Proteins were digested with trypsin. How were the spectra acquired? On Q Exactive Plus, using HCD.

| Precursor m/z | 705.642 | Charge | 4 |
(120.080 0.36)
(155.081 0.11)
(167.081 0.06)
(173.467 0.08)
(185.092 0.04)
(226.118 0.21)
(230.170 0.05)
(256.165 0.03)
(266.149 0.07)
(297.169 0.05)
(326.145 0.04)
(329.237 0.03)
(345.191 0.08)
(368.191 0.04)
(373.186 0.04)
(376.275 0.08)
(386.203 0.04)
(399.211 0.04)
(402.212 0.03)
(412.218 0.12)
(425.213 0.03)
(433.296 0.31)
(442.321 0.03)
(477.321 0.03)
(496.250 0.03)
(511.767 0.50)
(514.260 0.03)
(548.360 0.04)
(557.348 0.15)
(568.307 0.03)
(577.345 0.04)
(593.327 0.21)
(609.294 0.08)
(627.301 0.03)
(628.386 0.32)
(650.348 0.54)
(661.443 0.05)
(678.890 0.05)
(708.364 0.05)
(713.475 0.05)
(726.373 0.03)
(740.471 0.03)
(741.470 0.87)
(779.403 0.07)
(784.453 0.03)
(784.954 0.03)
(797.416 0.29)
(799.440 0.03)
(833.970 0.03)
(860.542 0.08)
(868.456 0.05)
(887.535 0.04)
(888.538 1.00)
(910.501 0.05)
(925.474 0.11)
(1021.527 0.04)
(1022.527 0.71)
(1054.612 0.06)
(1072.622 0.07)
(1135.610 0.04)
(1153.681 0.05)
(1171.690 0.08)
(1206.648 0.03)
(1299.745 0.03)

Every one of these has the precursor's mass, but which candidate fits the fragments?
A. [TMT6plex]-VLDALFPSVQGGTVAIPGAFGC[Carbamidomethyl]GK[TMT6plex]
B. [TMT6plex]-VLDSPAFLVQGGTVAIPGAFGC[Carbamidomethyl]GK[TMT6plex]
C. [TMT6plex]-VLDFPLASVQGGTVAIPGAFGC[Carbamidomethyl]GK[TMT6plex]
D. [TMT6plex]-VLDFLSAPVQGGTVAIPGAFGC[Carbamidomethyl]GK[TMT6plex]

Result: A, [TMT6plex]-VLDALFPSVQGGTVAIPGAFGC[Carbamidomethyl]GK[TMT6plex].

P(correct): 99%
Explained peaks:
ion	m/z
b6	888.538
b5	741.470
y8	1022.527
y4	650.348
y8++	511.767
F immonium	120.080
b4	628.386
y2	433.296
y5	797.416
y3	593.327
PGA internal	226.118
b3	557.348
PSVQ internal	412.218
y7	925.474
PG internal	155.081
b9	1171.690
a6	860.542
y1	376.275
b8	1072.622
PS-H2O internal	167.081
b8-H2O	1054.612
a5	713.475
tag ion	230.170
y6	868.456
y3++	297.169
b9-H2O	1153.681
PGAF internal	373.186
y9	1135.610
y5++	399.211
PS internal	185.092
y10	1206.648
y9++	568.307
b1	329.237
b2	442.321
b10	1299.745